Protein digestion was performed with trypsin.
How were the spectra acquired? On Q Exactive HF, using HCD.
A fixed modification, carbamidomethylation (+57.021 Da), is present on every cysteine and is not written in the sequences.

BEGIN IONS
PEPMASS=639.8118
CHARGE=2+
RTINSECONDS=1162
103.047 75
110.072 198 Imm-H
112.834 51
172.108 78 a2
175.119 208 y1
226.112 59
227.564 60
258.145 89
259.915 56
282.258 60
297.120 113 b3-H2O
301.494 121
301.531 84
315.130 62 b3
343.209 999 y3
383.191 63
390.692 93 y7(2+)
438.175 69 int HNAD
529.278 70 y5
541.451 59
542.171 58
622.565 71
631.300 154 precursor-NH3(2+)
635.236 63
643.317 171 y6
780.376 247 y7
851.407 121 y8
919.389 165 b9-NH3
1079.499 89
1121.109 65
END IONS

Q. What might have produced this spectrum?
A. {"QADLAHNADPAR": "99%"}

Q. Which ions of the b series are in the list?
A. b3.

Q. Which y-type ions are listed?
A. y1, y3, y5, y6, y7 and y8.

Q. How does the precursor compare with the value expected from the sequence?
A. The calculated m/z comes out at 639.8129, for an error of -1.7 ppm.

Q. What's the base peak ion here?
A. mz=343.209; ion=y3; description=the last 3 residues (PAR), charge 1+